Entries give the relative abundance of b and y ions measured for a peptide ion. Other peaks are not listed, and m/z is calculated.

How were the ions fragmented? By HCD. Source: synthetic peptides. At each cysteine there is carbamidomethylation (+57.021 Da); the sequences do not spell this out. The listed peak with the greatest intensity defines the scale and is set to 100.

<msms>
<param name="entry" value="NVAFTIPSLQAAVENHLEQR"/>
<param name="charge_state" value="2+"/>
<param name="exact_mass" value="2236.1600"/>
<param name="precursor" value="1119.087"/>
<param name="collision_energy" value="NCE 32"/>
<Mz>175.119 214.119 285.156 303.178 432.220 432.224 533.272 545.304 646.356 682.363 796.406 796.413 852.955 903.479 903.481 925.449 977.013 1012.532 1024.517 1095.554 1166.591 1294.650 1407.734 1494.766 1591.819 1704.903 1805.950 1805.954 1953.019</Mz>
<I>4 18 23 4 7 7 10 1 3 2 29 29 1 1 1 7 1 2 5 10 10 8 2 5 100 4 4 4 2</I>
<ann>"y1" "b2" "b3" "y2" "y3" "b4" "b5" "y4" "b6" "y5" "y6" "y14 2+" "y15 2+" "y16 2+" "b17 2+" "y7" "y17 2+" "y18 2+" "y8" "y9" "y10" "y11" "y12" "y13" "y14" "y15" "y16" "b17" "y17"</ann>
</msms>

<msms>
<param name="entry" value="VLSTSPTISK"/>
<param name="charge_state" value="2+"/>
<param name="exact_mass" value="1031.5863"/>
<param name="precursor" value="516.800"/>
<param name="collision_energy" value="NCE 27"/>
<Mz>147.113 213.160 234.145 273.168 300.192 316.684 347.229 367.208 401.239 410.724 448.277 467.266 488.271 545.329 632.361 733.409 820.441 933.525</Mz>
<I>1 35 3 1 4 1 1 1 1 1 1 2 1 9 8 10 100 8</I>
<ann>"y1" "b2" "y2" "y5 2+" "b3" "y6 2+" "y3" "y7 2+" "b4" "y8 2+" "y4" "y9 2+" "b5" "y5" "y6" "y7" "y8" "y9"</ann>
</msms>

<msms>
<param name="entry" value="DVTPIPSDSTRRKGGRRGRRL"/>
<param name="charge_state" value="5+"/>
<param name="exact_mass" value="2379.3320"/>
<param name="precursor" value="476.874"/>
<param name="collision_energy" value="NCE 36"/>
<Mz>132.102 215.103 288.203 316.150 329.217 490.310 519.321 528.336 557.663 586.674 619.025 656.719 689.070</Mz>
<I>3 42 2 12 2 2 12 1 2 3 100 7 4</I>
<ann>"y1" "b2" "y2" "b3" "y5 2+" "y12 3+" "y13 3+" "y9 2+" "y14 3+" "y15 3+" "y16 3+" "y17 3+" "y18 3+"</ann>
</msms>

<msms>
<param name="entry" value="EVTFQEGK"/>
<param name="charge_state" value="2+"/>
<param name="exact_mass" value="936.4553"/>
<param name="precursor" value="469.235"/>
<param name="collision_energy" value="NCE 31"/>
<Mz>147.113 204.134 229.118 304.656 330.166 333.177 355.179 461.235 608.304 709.352 808.420</Mz>
<I>9 38 14 8 1 40 10 51 64 100 4</I>
<ann>"y1" "y2" "b2" "y5 2+" "b3" "y3" "y6 2+" "y4" "y5" "y6" "y7"</ann>
</msms>

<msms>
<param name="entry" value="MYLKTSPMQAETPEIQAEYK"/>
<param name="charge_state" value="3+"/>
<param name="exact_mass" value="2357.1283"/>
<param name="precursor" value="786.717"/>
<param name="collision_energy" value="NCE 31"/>
<Mz>147.113 295.111 310.176 489.251 510.256 540.764 638.314 751.398 952.463 960.466 977.494 1078.542 1207.584</Mz>
<I>65 49 26 60 17 31 42 44 24 53 100 37 20</I>
<ann>"y1" "b2" "y2" "y8 2+" "y4" "b9 2+" "y5" "y6" "b8" "b17 2+" "y8" "y9" "y10"</ann>
</msms>